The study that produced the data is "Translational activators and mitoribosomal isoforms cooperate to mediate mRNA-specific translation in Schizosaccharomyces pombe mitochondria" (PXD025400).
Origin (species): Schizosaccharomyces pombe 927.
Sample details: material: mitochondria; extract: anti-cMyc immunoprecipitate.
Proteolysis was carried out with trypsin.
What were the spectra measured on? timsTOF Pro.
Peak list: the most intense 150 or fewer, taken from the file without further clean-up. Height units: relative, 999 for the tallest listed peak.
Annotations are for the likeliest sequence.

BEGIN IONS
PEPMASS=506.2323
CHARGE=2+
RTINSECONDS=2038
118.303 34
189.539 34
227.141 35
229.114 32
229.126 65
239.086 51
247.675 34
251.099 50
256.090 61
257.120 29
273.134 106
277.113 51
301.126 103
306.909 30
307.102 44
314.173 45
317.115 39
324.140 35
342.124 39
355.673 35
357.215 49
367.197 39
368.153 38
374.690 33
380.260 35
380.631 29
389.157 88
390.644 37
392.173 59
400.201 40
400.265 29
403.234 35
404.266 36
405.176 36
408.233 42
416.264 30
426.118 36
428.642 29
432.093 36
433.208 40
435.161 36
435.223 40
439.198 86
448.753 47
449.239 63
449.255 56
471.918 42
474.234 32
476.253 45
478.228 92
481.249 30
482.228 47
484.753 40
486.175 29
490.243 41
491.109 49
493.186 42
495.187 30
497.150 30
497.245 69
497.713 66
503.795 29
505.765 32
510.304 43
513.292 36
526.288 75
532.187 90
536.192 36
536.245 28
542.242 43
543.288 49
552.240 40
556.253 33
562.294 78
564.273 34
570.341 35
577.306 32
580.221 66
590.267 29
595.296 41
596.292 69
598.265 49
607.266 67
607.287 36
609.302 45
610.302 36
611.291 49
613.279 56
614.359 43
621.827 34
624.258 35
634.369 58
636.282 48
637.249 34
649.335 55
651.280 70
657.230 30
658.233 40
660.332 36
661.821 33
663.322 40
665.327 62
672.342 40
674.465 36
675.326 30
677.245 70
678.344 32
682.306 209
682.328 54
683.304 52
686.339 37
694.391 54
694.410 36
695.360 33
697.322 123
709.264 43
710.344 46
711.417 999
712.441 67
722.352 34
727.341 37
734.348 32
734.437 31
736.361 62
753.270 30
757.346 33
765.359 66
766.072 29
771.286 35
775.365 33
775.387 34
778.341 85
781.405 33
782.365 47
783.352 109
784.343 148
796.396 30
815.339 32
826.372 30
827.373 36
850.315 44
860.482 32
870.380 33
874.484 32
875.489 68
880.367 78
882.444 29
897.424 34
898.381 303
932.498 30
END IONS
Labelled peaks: 367.197 = y3 +YGK | 682.306 = y6 +GEE | 783.352 = y7 +T | 898.381 = y8 +D | 229.114 = b2 +LD | 478.228 = y4-H2O | 607.266 = y5-H2O | 880.367 = y8-H2O | 683.304 = y6 13C
ID: LDTGEEYGK
Estimated confidence: 99%
Chemical formula: C43H66N10O18
Calculated mass: 1010.4557 Da
Organism: Schizosaccharomyces pombe
Measured neutral mass: 1010.450 Da
Residues whose order the peaks leave open: G4-E6, Y7-K9